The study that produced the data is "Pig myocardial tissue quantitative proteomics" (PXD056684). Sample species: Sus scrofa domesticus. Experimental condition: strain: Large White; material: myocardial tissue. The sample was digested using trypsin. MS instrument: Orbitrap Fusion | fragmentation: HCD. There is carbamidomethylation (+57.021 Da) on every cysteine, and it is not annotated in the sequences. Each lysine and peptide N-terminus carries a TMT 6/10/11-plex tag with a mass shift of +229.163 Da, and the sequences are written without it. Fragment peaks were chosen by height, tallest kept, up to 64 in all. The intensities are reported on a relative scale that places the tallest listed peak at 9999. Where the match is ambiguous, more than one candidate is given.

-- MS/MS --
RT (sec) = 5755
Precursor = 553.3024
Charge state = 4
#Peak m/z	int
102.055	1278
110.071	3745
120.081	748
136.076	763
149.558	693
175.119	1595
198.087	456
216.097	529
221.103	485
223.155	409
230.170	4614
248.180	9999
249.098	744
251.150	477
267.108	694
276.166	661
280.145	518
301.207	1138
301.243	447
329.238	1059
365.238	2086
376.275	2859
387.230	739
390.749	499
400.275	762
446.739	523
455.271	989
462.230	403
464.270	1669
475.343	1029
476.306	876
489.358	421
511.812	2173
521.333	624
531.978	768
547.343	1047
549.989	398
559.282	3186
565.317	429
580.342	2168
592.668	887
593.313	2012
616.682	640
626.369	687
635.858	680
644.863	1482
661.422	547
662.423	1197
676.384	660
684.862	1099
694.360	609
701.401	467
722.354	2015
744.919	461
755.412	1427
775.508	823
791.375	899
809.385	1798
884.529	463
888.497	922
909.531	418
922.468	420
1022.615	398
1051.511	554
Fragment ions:
Imm-E: 102.06
Imm-H: 110.07
Imm-F: 120.08
Imm-Y: 136.08
y1: 175.12
whole tag: 230.17
b1: 301.21
y7(3+): 387.23
y4(2+): 390.75
y5(2+): 455.27
b2: 464.27
y6(2+): 511.81
a3: 565.32
y7(2+): 580.34
b3: 593.31
y8-H2O(2+): 635.86
y8(2+): 644.86
y3-NH3: 662.42
a4: 694.36
y9(2+): 701.40
b4: 722.35
y10(2+): 744.92
b5-H2O: 791.38
b5: 809.39
y5: 909.53
b6: 922.47
y6: 1022.62
b7: 1051.51
Sequence: AYEESLEHLETFKR - 99%
Chemical formula: C94[13C]8H158N22[15N]2O30 | Monoisotopic mass: 2209.1785 Da | Mass error: +0.9 ppm | Explained intensity: 47% | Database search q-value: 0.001 | Observed mass: 2209.180 Da | Order taken from the database: T11-K13